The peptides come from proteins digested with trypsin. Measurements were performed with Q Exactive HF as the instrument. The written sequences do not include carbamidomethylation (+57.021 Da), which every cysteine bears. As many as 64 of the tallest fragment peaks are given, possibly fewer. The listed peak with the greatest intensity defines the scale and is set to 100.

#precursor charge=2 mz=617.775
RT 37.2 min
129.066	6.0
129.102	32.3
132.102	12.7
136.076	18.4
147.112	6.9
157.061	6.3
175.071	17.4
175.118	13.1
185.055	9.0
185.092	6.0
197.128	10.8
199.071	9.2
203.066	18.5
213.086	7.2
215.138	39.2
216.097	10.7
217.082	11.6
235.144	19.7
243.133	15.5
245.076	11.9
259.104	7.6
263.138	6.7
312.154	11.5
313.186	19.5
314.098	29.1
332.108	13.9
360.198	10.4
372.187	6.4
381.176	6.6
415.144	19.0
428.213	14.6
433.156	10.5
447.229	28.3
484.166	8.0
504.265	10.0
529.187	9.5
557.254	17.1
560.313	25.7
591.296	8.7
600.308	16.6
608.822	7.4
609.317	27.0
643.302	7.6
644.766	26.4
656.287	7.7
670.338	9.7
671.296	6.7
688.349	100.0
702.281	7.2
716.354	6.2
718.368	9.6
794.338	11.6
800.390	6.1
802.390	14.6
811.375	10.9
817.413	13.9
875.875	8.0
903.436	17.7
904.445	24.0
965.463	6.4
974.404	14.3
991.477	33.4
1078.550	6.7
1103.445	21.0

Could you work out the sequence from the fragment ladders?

The precursor is at m/z 617.775, its charge is 2+, and its neutral mass is 1233.535 Da.

Here is the y series, read from the C-terminus and starting from water plus a proton (19.018):
y1 132.102: +113.084 = L/I
y ion 504.265: +372.163 = maybe W + W
y ion 591.296: +87.031 = S
y ion 688.349: +97.053 = P
y ion 802.390: +114.041 = N
y ion 903.436: +101.046 = T
Step from the final y ion to the whole peptide (MH+): 331.11 = a gap, not read here

b series, N-terminal residue first, counted from a proton (1.007):
b2 203.066: +202.059 = a gap (could be A + M, or D + S, in either order)
b3 332.108: +129.042 = E
b4 433.156: +101.048 = T
b ion 974.404: +541.248 = a gap, not read here
b ion 1103.445: +129.041 = E
The gap from the last b ion to the whole peptide (MH+, less water) is 113.09, which corresponds to L/I

b 974.404 plus y 504.265 differs from the neutral mass plus two protons by 243.12 = a gap (could be D + K, or G + W, or R + S, in either order)

Combined: [202.059 Da]ETNPS[243.12 Da]EL. These steps give only the mass of each gap. I and L are not distinguished.

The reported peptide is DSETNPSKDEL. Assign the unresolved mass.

202.059 Da is DS, whose residues add up to 202.059.
243.12 Da is KD, whose residues add up to 243.122.
Total: 1233.536 Da calculated, 1233.535 Da from the precursor.

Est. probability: 0.99
Fragment annotation:
y1	132.102
a2	175.071
b2-H2O	185.055
b2	203.066
y2-H2O	243.133
int PSK	313.186
b3-H2O	314.098
b3	332.108
b4-H2O	415.144
int PSKD	428.213
b4	433.156
y4	504.265
b5-H2O	529.187
int PSKDE	557.254
y5	591.296
y6-H2O	670.338
y6	688.349
y7	802.390
y8	903.436
b9	974.404
b10	1103.445